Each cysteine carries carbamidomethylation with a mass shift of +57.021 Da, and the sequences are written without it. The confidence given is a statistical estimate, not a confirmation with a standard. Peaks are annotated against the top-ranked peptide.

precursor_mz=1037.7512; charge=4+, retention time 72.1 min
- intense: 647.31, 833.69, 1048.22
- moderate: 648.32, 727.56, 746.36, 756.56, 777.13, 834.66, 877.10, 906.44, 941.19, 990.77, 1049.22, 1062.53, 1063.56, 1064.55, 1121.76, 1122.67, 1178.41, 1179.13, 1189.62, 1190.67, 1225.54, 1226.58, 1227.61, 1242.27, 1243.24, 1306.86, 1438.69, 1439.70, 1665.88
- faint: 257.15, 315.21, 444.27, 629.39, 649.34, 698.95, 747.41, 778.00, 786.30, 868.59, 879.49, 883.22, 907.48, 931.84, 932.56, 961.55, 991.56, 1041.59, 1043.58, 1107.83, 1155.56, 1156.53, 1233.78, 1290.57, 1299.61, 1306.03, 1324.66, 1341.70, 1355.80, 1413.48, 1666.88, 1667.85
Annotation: y6 at 647.31, y7 at 746.36, y8 at 906.44, y10 at 1062.53, y11 at 1225.54, y12 at 1324.66, y13 at 1438.69, b12++ at 698.95, b13++ at 727.56, b14++ at 777.13, b16++ at 877.10, b17++ at 941.19, b18++ at 990.77, b19++ at 1048.22, b20++ at 1121.76, b21++ at 1178.41, b23++ at 1306.03, b24++ at 1355.80, y6-H2O at 629.39, y21-H2O++ at 1189.62, b15++ or y15++ at 833.69, y22++ or b22++ at 1242.27, b15 or y15 at 1665.88, y6 M+1 at 648.32, y8 M+1 at 907.48, y10 M+1 at 1063.56, y11 M+1 at 1226.58, y13 M+1 at 1439.70
Rank 1: WKGENVSTHEVEGVLSQVDFLQQVNVYGVCVPGCEGK
Confidence: 0.99
Close rivals: nothing close
Mods: only the fixed ones | Molecular formula: C181H279N49O59S2 | Error: -0.5 ppm | Bonds covered: 17 of 36 | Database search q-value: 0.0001 | From protein: Long-chain fatty acid transport protein 5 (SLC27A5, Q9Y2P5) | Location: 557-593 | Species: Homo sapiens | Neutral mass: 4146.976 Da | Residues whose order the peaks leave open: W1-E12, L15-S16, G28-V29, P32-K37

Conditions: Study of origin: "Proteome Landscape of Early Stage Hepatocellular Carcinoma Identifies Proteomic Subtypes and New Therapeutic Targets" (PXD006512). The specimen is from Homo sapiens. The digest was prepared with trypsin. Peptides were fragmented with HCD and the spectra were recorded on Orbitrap Fusion. The fragment scans are low resolution (about ±0.5 m/z).